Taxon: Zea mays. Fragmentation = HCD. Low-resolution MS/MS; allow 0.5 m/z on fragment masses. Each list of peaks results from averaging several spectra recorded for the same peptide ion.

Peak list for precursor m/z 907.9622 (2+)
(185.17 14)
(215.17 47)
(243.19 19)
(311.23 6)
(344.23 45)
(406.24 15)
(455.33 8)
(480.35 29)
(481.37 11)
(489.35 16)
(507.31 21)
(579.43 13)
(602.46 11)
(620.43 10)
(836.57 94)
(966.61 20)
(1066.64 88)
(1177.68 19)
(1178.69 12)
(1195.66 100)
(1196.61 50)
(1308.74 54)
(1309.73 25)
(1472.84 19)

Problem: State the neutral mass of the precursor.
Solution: Evaluating 2 × (m/z − 1.00728) gives 1813.910 Da.

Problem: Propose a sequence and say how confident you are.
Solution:
1. TLEYLETEGVTVAAYR: confident, 99%

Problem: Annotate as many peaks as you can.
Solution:
b2+: 215.17
b3+: 344.23
y4+: 480.35
y4+ iso1: 481.37
b4-H2O+: 489.35
b4+: 507.31
y5+: 579.43
b5-H2O+: 602.46
b5+: 620.43
y8+: 836.57
y10+: 1066.64
y11-H2O+: 1177.68
y11-H2O+ iso1: 1178.69
y11+: 1195.66
y11+ iso1: 1196.61
y12+: 1308.74
y12+ iso1: 1309.73

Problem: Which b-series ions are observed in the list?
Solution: b2, b3, b4 and b5.